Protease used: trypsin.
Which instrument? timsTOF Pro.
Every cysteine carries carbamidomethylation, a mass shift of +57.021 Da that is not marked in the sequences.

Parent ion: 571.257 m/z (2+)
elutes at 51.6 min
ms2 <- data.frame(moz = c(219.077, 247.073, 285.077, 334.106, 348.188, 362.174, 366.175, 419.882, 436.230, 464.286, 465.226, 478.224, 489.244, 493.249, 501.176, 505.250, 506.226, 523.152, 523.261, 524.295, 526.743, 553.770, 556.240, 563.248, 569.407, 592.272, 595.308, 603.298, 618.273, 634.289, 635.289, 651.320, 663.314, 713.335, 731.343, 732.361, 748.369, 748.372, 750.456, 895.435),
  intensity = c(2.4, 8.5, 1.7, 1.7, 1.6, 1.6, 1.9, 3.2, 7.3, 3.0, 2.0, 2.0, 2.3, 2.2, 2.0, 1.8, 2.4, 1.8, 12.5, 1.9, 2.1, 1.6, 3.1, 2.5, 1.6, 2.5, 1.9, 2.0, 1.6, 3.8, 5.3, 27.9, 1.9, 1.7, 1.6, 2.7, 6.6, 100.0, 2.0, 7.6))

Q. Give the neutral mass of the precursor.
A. 1140.499 Da = 2 × (m/z − 1.00728).

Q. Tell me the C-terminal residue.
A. R (arginine).

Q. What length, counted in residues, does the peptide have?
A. 10 amino acid residues.

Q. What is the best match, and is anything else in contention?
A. DMFPQSGFGR, 0.99

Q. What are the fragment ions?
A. 748.37 y7+, 651.32 y6+, 523.26 y5+, 247.07 b2+, 895.44 y8+, 436.23 y4+, 634.29 y6-NH3+, 219.08 a2+, 366.18 y7-NH3++, 505.25 y5-H2O+, 731.34 y7-NH3+